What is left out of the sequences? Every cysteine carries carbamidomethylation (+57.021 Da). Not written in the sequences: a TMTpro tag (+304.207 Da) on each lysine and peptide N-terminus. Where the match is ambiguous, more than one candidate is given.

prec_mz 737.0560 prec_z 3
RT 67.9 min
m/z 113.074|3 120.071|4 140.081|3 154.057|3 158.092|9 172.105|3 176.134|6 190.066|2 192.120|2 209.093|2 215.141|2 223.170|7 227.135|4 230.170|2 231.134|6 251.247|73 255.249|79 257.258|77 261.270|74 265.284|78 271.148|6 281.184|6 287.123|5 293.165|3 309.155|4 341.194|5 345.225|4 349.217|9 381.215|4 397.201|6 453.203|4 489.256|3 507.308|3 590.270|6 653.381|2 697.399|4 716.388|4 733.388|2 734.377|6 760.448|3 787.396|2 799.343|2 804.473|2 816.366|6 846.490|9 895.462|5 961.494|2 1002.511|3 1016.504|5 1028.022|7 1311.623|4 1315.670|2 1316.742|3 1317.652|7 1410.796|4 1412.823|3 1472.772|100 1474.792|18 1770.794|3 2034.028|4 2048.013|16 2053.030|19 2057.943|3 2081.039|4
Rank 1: DAGADLNKPEPTCGR
Certainty: 0.90
Alternative assignments: nothing close
Mods: only the fixed ones; Matched intensity: 5%; Bonds covered: 4 of 14; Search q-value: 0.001; Neutral mass: 2208.146 Da
Fragment ions:
- y5, 590.270
- y7 +PE, 816.366
- y14++, 895.462
- b7, 961.494
- b8++ +K, 697.399
- y1-NH3, 158.092
- y5-NH3++, 287.123
- y7-NH3, 799.343
- y11-NH3++, 787.396

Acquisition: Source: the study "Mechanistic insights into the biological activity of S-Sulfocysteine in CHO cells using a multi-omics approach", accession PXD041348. Sample from Cricetulus griseus. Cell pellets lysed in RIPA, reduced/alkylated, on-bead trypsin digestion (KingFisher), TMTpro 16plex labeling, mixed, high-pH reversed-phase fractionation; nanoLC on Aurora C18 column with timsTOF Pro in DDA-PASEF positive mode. The sample: run type: fraction series; strain: CHO-K1 GS; material: cells; extract: tryptic peptides, high pH reversed-phase fraction; fraction: fraction 2. Cleaved with trypsin. The spectra were recorded on timsTOF Pro.